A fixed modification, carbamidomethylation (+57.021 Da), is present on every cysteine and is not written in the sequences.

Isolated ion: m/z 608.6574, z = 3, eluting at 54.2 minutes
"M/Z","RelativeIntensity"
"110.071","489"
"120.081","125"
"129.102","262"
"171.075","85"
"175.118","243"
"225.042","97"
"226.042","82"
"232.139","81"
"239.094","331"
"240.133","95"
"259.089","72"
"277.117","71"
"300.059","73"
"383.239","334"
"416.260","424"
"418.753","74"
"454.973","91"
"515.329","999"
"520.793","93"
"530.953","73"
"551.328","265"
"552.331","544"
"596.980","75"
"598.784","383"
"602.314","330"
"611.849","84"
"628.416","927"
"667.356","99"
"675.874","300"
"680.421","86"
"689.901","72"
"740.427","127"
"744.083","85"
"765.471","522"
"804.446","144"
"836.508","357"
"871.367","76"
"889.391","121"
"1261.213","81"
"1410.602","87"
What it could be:
#1 N(+0.98)TEKENATVAHLVGALR [good, 85%]
#2 NTEKEN(+0.98)ATVAHLVGALR [speculative, 15%]
Localization is not certain.
Molecular formula: C77H130N24O27 | Monoisotopic mass: 1822.9537 Da | Precursor error: -1.8 ppm | Bonds covered: 9 of 16 | Protein: FAS-associated death domain protein (FADD, Q13158) | Protein positions: 150-166 | Neutral mass: 1822.950 Da | Order not shown by the fragments: N1-T2, E3-K4, E5-T8, G14-L16
Fragment ions (best match): 515.329 = y5; 628.416 = y6; 765.471 = y7; 110.071 = imm H; 416.260 = y4; 598.784 = b11++; 836.508 = y8; 383.239 = y7++; 675.874 = y13++; 175.118 = y1; 804.446 = y15++; 889.391 = b8; 667.356 = y13-NH3++; 418.753 = y8++

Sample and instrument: Organism of origin: Homo sapiens. enzyme=trypsin. Tandem mass spectra were obtained by HCD.